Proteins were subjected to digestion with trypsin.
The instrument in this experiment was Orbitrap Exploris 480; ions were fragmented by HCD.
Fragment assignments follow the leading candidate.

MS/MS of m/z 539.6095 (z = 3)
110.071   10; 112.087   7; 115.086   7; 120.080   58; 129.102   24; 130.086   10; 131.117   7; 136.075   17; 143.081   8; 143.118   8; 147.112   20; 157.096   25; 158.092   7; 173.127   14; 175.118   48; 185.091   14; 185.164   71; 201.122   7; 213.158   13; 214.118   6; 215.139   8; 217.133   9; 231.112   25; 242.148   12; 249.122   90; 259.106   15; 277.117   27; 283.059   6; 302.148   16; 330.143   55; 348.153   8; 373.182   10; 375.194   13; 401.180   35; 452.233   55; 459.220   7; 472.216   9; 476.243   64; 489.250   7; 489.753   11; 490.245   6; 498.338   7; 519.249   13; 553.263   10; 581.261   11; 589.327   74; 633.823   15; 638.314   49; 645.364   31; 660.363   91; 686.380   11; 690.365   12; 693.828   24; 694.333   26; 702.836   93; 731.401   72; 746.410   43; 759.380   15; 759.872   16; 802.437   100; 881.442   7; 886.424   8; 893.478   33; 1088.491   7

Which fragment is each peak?
175.118 = y1 +R | 519.249 = y4 +ETN | 452.233 = y7++ +LRD | 553.263 = y9++ +SD | 638.314 = y11++ +GI | 702.836 = y12++ +E | 759.380 = y13++ +I | 213.158 = b2 +VI | 158.092 = y1-NH3 | 373.182 = y3-NH3 | 886.424 = y7-NH3 | 1088.491 = y9-NH3 | 693.828 = y12-H2O++ | 185.164 = a2 | 112.087 = imm(R-NH3) | 694.333 = y12-H2O++ isotope

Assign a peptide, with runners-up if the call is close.
VIEGISDLRDETNR
Probability correct: 0.99
Apparently also in the isolation window: EFAAALTAER/2 at m/z 539.78, with 277.117 = b2 | 348.153 = b3 | 375.194 = y3 | 476.243 = y4 | 589.327 = y5 | 660.363 = y6 | 731.401 = y7 | 802.437 = y8